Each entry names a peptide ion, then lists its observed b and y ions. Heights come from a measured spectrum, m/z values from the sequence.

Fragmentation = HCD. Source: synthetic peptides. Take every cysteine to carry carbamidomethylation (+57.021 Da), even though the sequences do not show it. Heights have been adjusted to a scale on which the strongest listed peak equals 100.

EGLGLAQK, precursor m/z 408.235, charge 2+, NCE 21
• 147.113 = 26.00 <y1>
• 187.071 = 10.00 <b2>
• 258.661 = 3.00 <y5++>
• 275.171 = 14.00 <y2>
• 300.155 = 3.00 <b3>
• 315.203 = 27.00 <y6++>
• 343.713 = 2.00 <y7++>
• 346.208 = 95.02 <y3>
• 357.177 = 1.00 <b4>
• 459.293 = 27.00 <y4>
• 516.314 = 100.00 <y5>
• 629.398 = 11.00 <y6>
• 686.420 = 7.00 <y7>

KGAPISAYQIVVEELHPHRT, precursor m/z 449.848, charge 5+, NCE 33
• 120.066 = 3.00 <y1>
• 207.116 = 9.00 <y3++>
• 255.643 = 3.00 <y4++>
• 257.161 = 29.00 <b3>
• 276.167 = 9.00 <y2>
• 313.187 = 2.00 <b7++>
• 324.172 = 10.00 <y5++>
• 354.214 = 54.00 <b4>
• 380.714 = 5.00 <y6++>
• 394.719 = 5.00 <b8++>
• 413.226 = 6.00 <y3>
• 445.236 = 7.00 <y7++>
• 458.748 = 3.00 <b9++>
• 467.298 = 18.99 <b5>
• 509.757 = 22.00 <y8++>
• 510.278 = 100.00 <y4>
• 554.330 = 6.00 <b6>
• 559.291 = 49.00 <y9++>
• 608.825 = 20.00 <y10++>
• 625.367 = 29.00 <b7>
• 647.337 = 22.00 <y5>
• 665.367 = 10.00 <y11++>
• 729.397 = 2.00 <y12++>
• 760.421 = 8.00 <y6>
• 788.430 = 9.00 <b8>
• 810.928 = 2.00 <y13++>
• 889.464 = 6.00 <y7>
• 916.489 = 8.00 <b9>
• 1018.506 = 6.00 <y8>
• 1117.575 = 4.00 <y9>
• 1216.643 = 2.00 <y10>

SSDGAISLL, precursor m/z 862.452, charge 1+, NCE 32
• 132.102 = 3.00 <y1>
• 175.071 = 3.00 <b2>
• 245.186 = 17.00 <y2>
• 290.098 = 10.00 <b3>
• 332.218 = 3.00 <y3>
• 347.120 = 11.00 <b4>
• 418.157 = 100.00 <b5>
• 445.302 = 5.00 <y4>
• 531.241 = 27.00 <b6>
• 618.273 = 20.00 <b7>
• 731.357 = 6.00 <b8>